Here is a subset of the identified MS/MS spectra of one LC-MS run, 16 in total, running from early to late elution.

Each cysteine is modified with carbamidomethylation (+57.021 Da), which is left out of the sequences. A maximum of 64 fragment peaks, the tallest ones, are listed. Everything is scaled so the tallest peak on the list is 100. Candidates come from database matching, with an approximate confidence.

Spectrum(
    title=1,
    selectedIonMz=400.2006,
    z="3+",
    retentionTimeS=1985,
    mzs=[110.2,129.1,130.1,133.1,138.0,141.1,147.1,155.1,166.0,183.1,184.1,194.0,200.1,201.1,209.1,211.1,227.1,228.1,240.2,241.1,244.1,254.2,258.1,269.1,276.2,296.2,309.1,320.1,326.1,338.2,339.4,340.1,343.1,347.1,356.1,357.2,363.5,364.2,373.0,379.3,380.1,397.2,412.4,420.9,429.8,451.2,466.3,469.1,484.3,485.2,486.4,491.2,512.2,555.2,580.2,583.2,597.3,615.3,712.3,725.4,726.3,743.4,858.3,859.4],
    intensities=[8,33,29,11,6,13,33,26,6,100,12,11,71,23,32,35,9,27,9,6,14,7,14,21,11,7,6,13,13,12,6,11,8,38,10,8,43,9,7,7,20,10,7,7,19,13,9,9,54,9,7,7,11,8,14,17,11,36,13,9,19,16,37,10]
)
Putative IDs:
#1 LNLDQMHAEK, probability 99%
What each peak is:
y1 147.1
y2 276.2
y3 347.1
y4 484.3
y5 615.3
y6 743.4
y7 858.3
y7 2+ 429.8
b2 228.1
y1-H2O 129.1
y2-H2O 258.1
y4-H2O 466.3
y5-H2O 597.3
y6-NH3 726.3
y7-H2O 2+ 420.9
b2-NH3 211.1
a2 200.1
imm. H 110.2
y4 M+1 485.2
y7 M+1 859.4

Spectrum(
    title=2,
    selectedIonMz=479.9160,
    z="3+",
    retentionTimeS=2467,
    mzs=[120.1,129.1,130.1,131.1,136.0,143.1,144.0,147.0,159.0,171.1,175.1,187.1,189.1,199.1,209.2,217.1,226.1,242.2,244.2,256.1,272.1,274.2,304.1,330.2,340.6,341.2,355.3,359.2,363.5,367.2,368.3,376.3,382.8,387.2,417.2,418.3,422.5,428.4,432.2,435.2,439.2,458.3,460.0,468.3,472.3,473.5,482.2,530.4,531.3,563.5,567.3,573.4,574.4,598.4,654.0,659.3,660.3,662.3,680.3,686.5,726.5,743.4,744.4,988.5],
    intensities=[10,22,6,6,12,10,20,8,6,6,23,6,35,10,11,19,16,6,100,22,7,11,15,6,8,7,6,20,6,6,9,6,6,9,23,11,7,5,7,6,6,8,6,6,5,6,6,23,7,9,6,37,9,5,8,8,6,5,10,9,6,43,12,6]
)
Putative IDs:
#1 LQAHDDVEIIER, probability 99%
What each peak is:
y1 175.1
y2 304.1
y3 417.2
y3 2+ 209.2
y4 530.4
y5 659.3
y5 2+ 330.2
y8 988.5
y9 2+ 563.5
b2 242.2
b6 680.3
b6 2+ 340.6
y11-H2O 2+ 654.0
b4-H2O 432.2
b6-H2O 662.3
y4 M+1 531.3

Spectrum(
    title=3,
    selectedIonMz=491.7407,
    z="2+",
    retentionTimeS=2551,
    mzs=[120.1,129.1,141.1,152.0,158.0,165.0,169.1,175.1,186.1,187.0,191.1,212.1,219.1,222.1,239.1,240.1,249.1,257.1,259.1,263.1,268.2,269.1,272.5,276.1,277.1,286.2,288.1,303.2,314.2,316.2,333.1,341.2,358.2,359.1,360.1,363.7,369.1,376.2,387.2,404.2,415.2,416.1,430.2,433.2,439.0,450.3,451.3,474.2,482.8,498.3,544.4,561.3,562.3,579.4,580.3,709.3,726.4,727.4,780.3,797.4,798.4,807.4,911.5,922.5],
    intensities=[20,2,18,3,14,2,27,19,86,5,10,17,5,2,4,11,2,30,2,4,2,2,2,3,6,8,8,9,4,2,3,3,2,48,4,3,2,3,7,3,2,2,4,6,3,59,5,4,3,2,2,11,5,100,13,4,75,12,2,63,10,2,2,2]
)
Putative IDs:
#1 ANAFEFQR, probability 99%
What each peak is:
y1 175.1
y2 303.2
y3 450.3
y4 579.4
y5 726.4
y5 2+ 363.7
y6 797.4
y7 911.5
b2 186.1
b3 257.1
b4 404.2
y2-NH3 286.2
y3-NH3 433.2
y4-H2O 561.3
y5-NH3 709.3
b2-NH3 169.1
b3-H2O 239.1
b3-NH3 240.1
b4-NH3 387.2
a4 376.2
a2 or y1-NH3 158.0
p-H2O 2+ 482.8
imm. F 120.1
y3 M+1 451.3
y4 M+1 580.3
y5 M+1 727.4
y6 M+1 798.4

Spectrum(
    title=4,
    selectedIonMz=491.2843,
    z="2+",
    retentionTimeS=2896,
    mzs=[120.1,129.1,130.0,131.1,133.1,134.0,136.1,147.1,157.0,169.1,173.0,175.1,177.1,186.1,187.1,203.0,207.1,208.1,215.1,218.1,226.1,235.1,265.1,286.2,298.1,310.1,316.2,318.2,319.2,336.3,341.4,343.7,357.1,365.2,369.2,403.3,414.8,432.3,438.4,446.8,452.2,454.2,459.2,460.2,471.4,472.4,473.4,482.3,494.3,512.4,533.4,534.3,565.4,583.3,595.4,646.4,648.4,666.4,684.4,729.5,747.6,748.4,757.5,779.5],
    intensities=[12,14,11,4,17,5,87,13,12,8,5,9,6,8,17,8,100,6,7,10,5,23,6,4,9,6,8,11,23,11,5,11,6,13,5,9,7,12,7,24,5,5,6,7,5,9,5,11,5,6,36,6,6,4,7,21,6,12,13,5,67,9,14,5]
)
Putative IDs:
#1 AYTLTITAK, probability 99%
What each peak is:
y1 147.1
y2 218.1
y3 319.2
y4 432.3
y5 533.4
y6 646.4
y7 747.6
b2 235.1
b3 336.3
y1-H2O 129.1
y7-H2O 729.5
b3-H2O 318.2
a2 207.1
p-H2O 2+ 482.3
imm. Y 136.1
y5 M+1 534.3
y7 M+1 748.4

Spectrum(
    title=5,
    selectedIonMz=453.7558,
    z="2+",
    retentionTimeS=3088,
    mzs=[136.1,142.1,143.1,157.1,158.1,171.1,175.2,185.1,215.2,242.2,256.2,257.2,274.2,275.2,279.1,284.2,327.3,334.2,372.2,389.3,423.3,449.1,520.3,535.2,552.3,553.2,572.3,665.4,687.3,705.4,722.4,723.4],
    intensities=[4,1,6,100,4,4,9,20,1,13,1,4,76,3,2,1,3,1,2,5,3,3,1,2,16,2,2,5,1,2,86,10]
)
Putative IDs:
#1 AIGLYDVR, probability 99%
What each peak is:
y1 175.2
y2 274.2
y3 389.3
y4 552.3
y5 665.4
y6 722.4
b2 185.1
b3 242.2
y2-NH3 257.2
y6-NH3 705.4
a4 327.3
a2 or y1-H2O 157.1
imm. Y 136.1
y4 M+1 553.2
y6 M+1 723.4

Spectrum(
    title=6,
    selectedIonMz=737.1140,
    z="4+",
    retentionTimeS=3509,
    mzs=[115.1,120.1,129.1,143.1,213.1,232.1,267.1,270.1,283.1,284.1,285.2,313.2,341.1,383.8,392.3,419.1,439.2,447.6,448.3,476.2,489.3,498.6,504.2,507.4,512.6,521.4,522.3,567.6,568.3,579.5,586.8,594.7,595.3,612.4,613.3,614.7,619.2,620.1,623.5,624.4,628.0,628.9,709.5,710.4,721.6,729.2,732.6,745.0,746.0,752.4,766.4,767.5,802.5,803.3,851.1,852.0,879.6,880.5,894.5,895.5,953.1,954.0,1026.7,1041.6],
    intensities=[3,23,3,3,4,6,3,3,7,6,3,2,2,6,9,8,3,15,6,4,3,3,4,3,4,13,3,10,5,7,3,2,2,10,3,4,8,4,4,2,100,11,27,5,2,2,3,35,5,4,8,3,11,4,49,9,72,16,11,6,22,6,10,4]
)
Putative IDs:
#1 AAGLKGNPGQFFGPDAYPPSAQREGAEGR, probability 99%
What each peak is:
y2 232.1
y5 489.3
y12 2+ 628.0
y14 2+ 745.0
y15 2+ 802.5
y16 2+ 851.1
y16 3+ 567.6
y17 2+ 879.6
y18 2+ 953.1
y19 2+ 1026.7
b2 143.1
b4 313.2
b7 612.4
b9 766.4
b9 2+ 383.8
b10 894.5
b10 2+ 447.6
b11 1041.6
b11 2+ 521.4
a2 115.1
b8 or y13 2+ 709.5
imm. F 120.1
b7 M+1 613.3
b9 M+1 767.5
b10 M+1 895.5

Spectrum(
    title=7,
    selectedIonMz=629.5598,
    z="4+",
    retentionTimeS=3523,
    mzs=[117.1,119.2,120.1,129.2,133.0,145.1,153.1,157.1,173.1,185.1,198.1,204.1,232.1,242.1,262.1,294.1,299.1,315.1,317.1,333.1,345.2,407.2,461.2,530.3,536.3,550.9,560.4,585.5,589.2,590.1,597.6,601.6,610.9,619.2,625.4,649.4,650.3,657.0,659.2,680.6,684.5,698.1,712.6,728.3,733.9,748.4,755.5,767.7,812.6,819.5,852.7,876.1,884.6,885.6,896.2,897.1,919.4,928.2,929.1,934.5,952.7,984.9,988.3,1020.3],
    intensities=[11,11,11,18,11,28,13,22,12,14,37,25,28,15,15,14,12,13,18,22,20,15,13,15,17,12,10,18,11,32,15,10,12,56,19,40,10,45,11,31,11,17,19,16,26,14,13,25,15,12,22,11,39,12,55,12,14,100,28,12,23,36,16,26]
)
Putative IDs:
#1 GSATCALSGSNDKFGKDAVLELM[Oxidation]K, probability 99%
What each peak is:
y2 294.1
y3 407.2
y4 536.3
y5 649.4
y7 819.5
y8 934.5
y12 2+ 698.1
y13 2+ 755.5
y14 2+ 812.6
y17 2+ 928.2
y17 3+ 619.2
y18 2+ 984.9
y18 3+ 657.0
y19 2+ 1020.3
y19 3+ 680.6
y20 3+ 733.9
y21 3+ 767.7
b2 145.1
b4 317.1
y1-H2O 129.2
b3-H2O 198.1
b4-H2O 299.1
a2 117.1
y16 3+ or b18 3+ 590.1
y6 or b8 748.4
y16 2+ or b18 2+ 884.6
imm. F 120.1
y5 M+1 650.3

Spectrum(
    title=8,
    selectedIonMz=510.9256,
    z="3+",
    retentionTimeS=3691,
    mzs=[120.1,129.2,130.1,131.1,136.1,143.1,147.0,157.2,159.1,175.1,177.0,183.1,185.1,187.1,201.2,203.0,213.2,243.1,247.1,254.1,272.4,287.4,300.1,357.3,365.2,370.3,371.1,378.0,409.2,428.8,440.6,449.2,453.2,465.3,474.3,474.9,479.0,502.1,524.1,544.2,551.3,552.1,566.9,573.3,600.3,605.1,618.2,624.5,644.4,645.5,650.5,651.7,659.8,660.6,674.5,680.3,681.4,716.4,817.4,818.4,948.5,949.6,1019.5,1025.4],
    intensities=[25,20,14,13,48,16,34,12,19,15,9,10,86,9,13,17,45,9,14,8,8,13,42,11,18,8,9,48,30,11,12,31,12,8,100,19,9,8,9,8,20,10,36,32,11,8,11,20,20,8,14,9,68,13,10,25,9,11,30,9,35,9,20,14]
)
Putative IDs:
#1 VLADIAMHEGEAFK, probability 99%
What each peak is:
y1 147.0
y3 365.2
y5 551.3
y6 680.3
y7 817.4
y7 2+ 409.2
y8 948.5
y8 2+ 474.9
y9 1019.5
y10 2+ 566.9
y11 2+ 624.5
y12 2+ 659.8
y13 2+ 716.4
b2 213.2
y9-NH3 2+ 502.1
a2 185.1
imm. F 120.1
y6 M+1 681.4
y7 M+1 818.4
y8 M+1 949.6

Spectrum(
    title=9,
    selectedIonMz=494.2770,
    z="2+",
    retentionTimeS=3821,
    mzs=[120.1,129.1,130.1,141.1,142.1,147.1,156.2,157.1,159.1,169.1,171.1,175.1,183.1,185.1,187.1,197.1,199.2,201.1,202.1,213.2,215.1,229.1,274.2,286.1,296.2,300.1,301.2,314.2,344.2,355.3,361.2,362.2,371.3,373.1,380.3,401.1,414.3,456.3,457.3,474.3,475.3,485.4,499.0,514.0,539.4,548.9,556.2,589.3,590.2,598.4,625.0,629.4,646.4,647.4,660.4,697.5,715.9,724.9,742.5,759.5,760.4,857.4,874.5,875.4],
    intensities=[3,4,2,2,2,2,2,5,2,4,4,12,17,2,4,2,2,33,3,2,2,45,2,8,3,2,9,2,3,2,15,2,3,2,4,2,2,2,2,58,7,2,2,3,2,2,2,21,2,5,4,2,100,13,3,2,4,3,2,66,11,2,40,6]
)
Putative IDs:
#1 IDIGDISVR, probability 99%
What each peak is:
y1 175.1
y2 274.2
y3 361.2
y4 474.3
y5 589.3
y6 646.4
y7 759.5
y7 2+ 380.3
y8 874.5
b2 229.1
y1-H2O 157.1
y3-NH3 344.2
y4-NH3 457.3
y6-NH3 629.4
a2 201.1
p-H2O 2+ 485.4
y3 M+1 362.2
y4 M+1 475.3
y5 M+1 590.2
y6 M+1 647.4
y7 M+1 760.4
y8 M+1 875.4

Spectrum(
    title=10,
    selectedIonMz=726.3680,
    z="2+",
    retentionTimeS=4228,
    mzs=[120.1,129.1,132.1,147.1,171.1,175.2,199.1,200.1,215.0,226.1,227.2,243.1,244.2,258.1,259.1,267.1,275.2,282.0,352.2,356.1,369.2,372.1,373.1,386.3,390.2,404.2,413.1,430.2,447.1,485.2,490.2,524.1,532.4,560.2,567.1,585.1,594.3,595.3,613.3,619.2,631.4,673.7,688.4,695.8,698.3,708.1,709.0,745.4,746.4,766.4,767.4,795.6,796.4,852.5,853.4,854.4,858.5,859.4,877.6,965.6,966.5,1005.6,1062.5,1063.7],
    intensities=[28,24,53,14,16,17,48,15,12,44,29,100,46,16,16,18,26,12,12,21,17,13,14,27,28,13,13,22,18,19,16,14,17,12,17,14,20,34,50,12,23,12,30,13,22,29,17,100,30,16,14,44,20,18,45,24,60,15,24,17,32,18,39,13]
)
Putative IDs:
#1 NQFGFLGGGGIEQK, probability 99%
What each peak is:
y1 147.1
y2 275.2
y3 404.2
y6 631.4
y7 688.4
y8 745.4
y9 858.5
y10 1005.6
y11 1062.5
b2 243.1
b3 390.2
b4 447.1
b5 594.3
y1-H2O 129.1
b2-NH3 226.1
b3-H2O 372.1
b4-NH3 430.2
imm. F 120.1
y9 M+1 859.4

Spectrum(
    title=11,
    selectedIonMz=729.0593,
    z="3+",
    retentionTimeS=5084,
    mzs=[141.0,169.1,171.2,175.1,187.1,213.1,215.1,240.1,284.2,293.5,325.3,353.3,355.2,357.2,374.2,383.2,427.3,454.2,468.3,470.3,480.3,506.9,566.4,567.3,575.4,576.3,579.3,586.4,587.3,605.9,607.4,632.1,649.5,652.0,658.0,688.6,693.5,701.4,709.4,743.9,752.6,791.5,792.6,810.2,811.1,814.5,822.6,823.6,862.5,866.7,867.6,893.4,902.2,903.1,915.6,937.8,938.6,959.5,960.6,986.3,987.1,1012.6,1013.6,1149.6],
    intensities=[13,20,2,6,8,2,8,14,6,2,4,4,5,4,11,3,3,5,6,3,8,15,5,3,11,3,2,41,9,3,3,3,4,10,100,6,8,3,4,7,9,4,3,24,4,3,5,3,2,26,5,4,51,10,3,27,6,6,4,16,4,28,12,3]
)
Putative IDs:
#1 VDPAALDQLLHPTLDPDAKR, probability 99%
What each peak is:
y1 175.1
y3 374.2
y5 586.4
y6 701.4
y7 814.5
y8 915.6
y9 1012.6
y9 2+ 506.9
y10 1149.6
y10 2+ 575.4
y12 2+ 688.6
y13 2+ 752.6
y14 2+ 810.2
y15 2+ 866.7
y16 2+ 902.2
y17 2+ 937.8
y18 2+ 986.3
y18 3+ 658.0
b2 215.1
b4 383.2
b5 454.2
y3-NH3 357.2
a2 187.1
a4 355.2
y9 M+1 1013.6

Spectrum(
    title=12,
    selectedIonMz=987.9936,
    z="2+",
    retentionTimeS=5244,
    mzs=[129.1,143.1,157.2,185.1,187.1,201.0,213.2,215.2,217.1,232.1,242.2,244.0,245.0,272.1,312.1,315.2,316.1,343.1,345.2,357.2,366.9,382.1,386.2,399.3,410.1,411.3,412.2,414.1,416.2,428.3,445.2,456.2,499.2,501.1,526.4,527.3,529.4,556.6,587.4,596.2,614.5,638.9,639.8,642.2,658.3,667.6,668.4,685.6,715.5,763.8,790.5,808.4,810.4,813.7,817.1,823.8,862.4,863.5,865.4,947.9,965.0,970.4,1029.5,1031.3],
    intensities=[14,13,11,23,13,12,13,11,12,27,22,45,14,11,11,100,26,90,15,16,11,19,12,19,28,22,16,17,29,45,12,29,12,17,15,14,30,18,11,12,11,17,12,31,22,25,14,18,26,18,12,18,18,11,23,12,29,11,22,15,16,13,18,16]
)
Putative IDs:
#1 AGDVIADGPSTEFGELALGR, probability 99%
What each peak is:
y2 232.1
y3 345.2
y4 416.2
y5 529.4
y6 658.3
y7 715.5
y8 862.4
y12 2+ 638.9
y16 2+ 817.1
b2 129.1
b3 244.0
b4 343.1
b5 456.2
b6 527.3
b7 642.2
b10-H2O 865.4
a4 315.2
a5 428.3
a6 499.2
y8 M+1 863.5

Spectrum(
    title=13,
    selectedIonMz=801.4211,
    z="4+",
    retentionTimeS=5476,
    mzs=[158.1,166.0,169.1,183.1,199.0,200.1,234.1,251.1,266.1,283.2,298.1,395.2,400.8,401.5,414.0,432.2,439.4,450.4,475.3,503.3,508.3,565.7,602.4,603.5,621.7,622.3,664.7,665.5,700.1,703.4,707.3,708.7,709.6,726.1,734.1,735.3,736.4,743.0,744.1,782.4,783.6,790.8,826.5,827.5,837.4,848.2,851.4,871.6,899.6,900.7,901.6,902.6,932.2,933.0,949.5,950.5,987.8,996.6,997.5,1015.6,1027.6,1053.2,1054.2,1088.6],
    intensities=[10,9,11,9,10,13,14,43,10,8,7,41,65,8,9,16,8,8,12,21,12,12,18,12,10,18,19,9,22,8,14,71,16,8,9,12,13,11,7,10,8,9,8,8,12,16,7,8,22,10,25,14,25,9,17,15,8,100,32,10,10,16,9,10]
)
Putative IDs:
#1 IHPGEAMDKNLYDLPPAELAQVPTVAGSLR, probability 99%
What each peak is:
y4 432.2
y5 503.3
y6 602.4
y7 703.4
y8 2+ 400.8
y9 899.6
y9 2+ 450.4
y10 1027.6
b2 251.1
b7 736.4
b8 851.4
b13 2+ 743.0
b15 2+ 848.2
b17 2+ 932.2
b18 2+ 996.6
b19 2+ 1053.2
b20 2+ 1088.6
y9 M+1 900.7

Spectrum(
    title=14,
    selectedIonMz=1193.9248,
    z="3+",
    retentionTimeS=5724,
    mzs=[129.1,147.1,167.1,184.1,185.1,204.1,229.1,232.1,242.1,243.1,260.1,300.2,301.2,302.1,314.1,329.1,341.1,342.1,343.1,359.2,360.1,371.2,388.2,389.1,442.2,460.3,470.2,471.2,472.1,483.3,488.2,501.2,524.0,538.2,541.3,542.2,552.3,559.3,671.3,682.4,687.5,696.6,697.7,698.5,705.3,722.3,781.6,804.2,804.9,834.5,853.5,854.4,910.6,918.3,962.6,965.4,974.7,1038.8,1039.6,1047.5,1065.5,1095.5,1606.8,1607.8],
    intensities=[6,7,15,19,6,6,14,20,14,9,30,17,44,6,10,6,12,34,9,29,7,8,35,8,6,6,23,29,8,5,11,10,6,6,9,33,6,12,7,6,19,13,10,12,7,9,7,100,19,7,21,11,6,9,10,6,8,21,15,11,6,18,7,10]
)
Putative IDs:
#1 QMVEAYDQVGGNVIGALEVPDSETDKYGIISPGK, probability 99%
What each peak is:
y1 147.1
y2 204.1
y3 301.2
y4 388.2
y5 501.2
y7 671.3
y8 834.5
y9 962.6
y15 1606.8
y15 2+ 804.2
y16 2+ 853.5
y17 2+ 918.3
y18 2+ 974.7
y20 2+ 1038.8
y21 2+ 1095.5
b2 260.1
b3 359.2
b4 488.2
b5 559.3
b6 722.3
b8 965.4
b13 2+ 696.6
b15 2+ 781.6
y1-H2O 129.1
y4-NH3 371.2
y5-H2O 483.3
b2-H2O 242.1
b3-H2O 341.1
b3-NH3 342.1
b4-H2O 470.2
b4-NH3 471.2
b5-H2O 541.3
b5-NH3 542.2
b6-NH3 705.3
b9-NH3 1047.5
a2 232.1
b3 M+1 360.1
y4 M+1 389.1
b4-NH3 M+1 472.1

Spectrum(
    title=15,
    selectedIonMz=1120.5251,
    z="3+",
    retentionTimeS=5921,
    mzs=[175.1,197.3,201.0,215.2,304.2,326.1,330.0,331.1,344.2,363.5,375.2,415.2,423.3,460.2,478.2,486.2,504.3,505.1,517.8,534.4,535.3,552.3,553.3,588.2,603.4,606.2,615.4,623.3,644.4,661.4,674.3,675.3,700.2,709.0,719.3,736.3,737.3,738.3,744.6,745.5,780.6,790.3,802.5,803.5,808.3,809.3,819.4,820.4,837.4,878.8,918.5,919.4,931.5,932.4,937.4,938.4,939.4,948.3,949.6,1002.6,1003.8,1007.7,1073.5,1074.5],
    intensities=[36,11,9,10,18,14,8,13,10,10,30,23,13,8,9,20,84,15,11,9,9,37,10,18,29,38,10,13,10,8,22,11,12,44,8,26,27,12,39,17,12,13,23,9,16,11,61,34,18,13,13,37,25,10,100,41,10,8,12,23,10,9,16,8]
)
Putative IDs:
#1 SGADFGAMAEPPVEEALTVAP[Oxidation]TEAAEQAVEAER, probability 85%
#2 SGADFGAMAEPP[Oxidation]VEEALTVAPTEAAEQAVEAER, probability 5%
#3 SGADFGAMAEP[Oxidation]PVEEALTVAPTEAAEQAVEAER, probability 5%
What each peak is for the first candidate:
y1 175.1
y2 304.2
y3 375.2
y4 504.3
y5 603.4
y6 674.3
y7 802.5
y8 931.5
y9 1002.6
y10 1073.5
y13 2+ 709.0
y14 2+ 744.6
b4 331.1
b5 478.2
b7 606.2
b8 737.3
b9 808.3
b10 937.4
b16 2+ 780.6
b5-H2O 460.2
b8-H2O 719.3
b10-H2O 919.4
y4 M+1 505.1
y6 M+1 675.3
b8 M+1 738.3
y7 M+1 803.5
y8 M+1 932.4
b10 M+1 938.4
y10 M+1 1074.5

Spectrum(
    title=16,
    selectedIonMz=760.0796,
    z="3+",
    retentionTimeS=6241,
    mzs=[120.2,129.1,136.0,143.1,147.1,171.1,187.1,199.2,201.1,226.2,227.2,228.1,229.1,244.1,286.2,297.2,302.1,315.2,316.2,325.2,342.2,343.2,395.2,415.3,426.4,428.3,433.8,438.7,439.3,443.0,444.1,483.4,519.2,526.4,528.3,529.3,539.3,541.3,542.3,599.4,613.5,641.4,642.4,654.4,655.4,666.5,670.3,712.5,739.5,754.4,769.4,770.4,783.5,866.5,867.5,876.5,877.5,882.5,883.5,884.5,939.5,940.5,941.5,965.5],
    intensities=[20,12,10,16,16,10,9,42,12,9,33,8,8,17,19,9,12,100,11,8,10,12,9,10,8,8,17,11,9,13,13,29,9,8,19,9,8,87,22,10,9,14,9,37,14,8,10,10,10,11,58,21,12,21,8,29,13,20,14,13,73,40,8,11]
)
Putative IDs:
#1 LIDEGLAATVADGLGLDLPEPAK, probability 99%
What each peak is:
y1 147.1
y3 315.2
y5 541.3
y6 654.4
y7 769.4
y8 882.5
y9 939.5
b2 227.2
b3 342.2
b5 528.3
b6 641.4
b7 712.5
b8 783.5
b14 2+ 670.3
y1-H2O 129.1
y2-NH3 201.1
y3-H2O 297.2
b3-NH3 325.2
b9-H2O 866.5
b10-H2O 965.5
a2 199.2
y5 M+1 542.3
y6 M+1 655.4
y7 M+1 770.4
b9-H2O M+1 867.5
y8 M+1 883.5
y9 M+1 940.5

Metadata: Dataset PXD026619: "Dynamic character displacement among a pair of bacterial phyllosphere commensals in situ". Organisms in this study: Rhizobium sp. Leaf68 and Sphingomonas sp. Leaf257. Enzymatic digestion was performed using trypsin. Acquisition details: instrument Orbitrap Fusion, fragmentation HCD. Fragments were measured at unit resolution, so match them within 0.5 m/z.